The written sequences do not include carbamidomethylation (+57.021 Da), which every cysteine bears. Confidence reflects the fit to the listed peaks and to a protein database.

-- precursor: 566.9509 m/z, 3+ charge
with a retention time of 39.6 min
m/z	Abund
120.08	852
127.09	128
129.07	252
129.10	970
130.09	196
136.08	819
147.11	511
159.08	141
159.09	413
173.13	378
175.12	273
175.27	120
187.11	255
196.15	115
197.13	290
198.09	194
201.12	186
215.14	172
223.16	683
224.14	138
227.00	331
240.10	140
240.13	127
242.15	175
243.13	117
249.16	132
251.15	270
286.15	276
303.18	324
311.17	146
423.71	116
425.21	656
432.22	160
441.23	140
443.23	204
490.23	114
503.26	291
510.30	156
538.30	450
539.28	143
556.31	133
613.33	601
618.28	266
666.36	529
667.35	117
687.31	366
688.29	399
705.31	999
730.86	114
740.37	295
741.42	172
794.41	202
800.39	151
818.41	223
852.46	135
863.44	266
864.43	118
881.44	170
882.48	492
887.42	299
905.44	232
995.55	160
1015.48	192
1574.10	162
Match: no confident match

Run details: Organism: Homo sapiens. The protease here was trypsin. Mass spectrometer Orbitrap Exploris 480, fragmentation HCD.